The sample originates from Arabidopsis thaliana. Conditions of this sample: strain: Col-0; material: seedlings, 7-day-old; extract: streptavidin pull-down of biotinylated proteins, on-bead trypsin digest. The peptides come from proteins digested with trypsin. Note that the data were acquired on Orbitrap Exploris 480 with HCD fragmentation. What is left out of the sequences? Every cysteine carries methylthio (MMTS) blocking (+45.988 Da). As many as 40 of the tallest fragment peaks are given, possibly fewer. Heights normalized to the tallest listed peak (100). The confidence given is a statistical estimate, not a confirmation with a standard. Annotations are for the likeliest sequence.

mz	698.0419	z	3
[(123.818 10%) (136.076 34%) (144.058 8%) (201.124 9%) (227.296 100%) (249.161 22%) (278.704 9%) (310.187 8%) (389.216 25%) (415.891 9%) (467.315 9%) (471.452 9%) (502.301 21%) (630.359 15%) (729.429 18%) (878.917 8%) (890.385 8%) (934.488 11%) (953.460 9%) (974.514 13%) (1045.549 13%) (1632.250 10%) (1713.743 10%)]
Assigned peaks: y4 (389.22), y5 +L (502.30), y6 +Q (630.36), y7 +V (729.43), y9 +NM (974.51), y10 +A (1045.55), b8 (934.49), y2-NH3 (201.12), a2 (249.16), imm Y (136.08)
Proposed peptide: YLTLSLQDIANMVQLGNAK (prob. 90%)
Modifications: none | Calculated monoisotopic mass: 2091.1034 Da